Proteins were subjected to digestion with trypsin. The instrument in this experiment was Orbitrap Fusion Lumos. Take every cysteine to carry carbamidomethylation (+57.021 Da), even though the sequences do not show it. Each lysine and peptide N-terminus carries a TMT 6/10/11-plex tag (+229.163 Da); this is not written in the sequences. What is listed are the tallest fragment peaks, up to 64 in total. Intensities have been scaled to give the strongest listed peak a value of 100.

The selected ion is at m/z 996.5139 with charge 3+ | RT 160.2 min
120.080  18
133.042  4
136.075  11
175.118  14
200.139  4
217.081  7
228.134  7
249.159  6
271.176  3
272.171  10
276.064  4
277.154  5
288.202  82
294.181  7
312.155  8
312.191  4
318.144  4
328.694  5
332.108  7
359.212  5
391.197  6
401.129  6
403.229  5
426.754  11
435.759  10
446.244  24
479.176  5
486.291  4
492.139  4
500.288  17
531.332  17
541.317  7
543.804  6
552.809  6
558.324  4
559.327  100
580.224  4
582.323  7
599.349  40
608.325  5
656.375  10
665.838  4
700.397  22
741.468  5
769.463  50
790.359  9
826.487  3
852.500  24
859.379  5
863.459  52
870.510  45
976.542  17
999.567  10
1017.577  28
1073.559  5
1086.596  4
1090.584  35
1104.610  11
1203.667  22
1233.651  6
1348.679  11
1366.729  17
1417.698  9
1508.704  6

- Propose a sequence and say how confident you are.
    ESIPLTFSEDCLYLNIYTPVDLR, very strong

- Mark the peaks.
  [(120.080, "immonium F"), (133.042, "immonium C(cam)"), (136.075, "immonium Y"), (175.118, "y1"), (200.139, "LN-CO internal"), (217.081, "SE internal"), (228.134, "LN internal"), (249.159, "LY-CO internal"), (271.176, "y2-NH3"), (276.064, "DC internal"), (277.154, "LY internal"), (288.202, "y2"), (294.181, "PLT-H2O internal"), (312.155, "PVD internal"), (312.191, "PLT internal"), (332.108, "SED internal"), (359.212, "b1"), (391.197, "YLN internal"), (403.229, "y3"), (446.244, "b2"), (479.176, "FSED internal"), (492.139, "SEDC internal"), (531.332, "a3"), (541.317, "b3-H2O"), (559.327, "b3"), (582.323, "y5-NH3"), (599.349, "y5"), (656.375, "b4"), (700.397, "y6"), (741.468, "a5"), (769.463, "b5"), (852.500, "b6-H2O"), (863.459, "y7"), (870.510, "b6"), (976.542, "y8"), (999.567, "b7-H2O"), (1017.577, "b7"), (1073.559, "y9-NH3"), (1086.596, "b8-H2O"), (1090.584, "y9"), (1104.610, "b8"), (1203.667, "y10"), (1233.651, "b9"), (1348.679, "b10"), (1366.729, "y11"), (1508.704, "b11")]

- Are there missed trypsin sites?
  No missed sites.

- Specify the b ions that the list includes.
  b1, b2, b3, b4, b5, b6, b7, b8, b9, b10 and b11.

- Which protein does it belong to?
  Carboxylic ester hydrolase (CES1, A0ABI7W0T3), residues 84 to 106 (other genes whose proteins hold it: 1).